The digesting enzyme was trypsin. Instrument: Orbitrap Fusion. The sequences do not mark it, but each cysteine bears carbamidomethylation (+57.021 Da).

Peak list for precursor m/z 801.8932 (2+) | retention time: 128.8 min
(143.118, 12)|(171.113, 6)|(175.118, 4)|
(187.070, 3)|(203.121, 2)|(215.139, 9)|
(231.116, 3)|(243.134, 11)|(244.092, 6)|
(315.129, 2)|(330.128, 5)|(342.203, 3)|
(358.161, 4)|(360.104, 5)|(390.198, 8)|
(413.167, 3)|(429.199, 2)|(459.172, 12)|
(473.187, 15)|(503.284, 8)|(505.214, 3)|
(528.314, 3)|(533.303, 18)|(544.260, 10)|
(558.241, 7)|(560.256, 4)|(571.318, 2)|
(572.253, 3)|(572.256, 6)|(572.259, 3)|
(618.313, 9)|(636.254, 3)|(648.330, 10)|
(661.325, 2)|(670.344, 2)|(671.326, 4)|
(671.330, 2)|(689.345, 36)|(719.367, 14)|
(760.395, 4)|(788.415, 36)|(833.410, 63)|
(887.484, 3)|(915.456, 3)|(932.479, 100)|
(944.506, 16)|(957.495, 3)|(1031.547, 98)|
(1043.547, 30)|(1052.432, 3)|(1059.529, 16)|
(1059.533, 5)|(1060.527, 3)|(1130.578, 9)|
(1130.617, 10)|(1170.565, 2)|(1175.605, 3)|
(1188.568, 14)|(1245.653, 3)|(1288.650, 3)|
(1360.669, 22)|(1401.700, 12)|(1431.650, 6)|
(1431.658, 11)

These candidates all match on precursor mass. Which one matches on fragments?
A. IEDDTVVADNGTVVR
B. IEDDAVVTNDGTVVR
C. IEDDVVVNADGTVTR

Selected: C, IEDDVVVNADGTVTR. The matched b and y ions number 8 for A, 8 for B and 15 for C.

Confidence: 90%
Fragment assignments: 175.12: y1; 187.07: int(AD); 215.14: a2; 243.13: b2; 244.09: int(ADG); 330.13: int(DDV); 358.16: b3; 360.10: int(EDD); 429.20: int(DDVV); 459.17: int(EDDV); 473.19: b4; 533.30: y5; 544.26: a5; 572.26: b5; 648.33: y6; 671.33: b6; 719.37: y7; 833.41: y8; 915.46: y9-NH3; 932.48: y9; 1031.55: y10; 1130.62: y11; 1245.65: y12; 1360.67: y13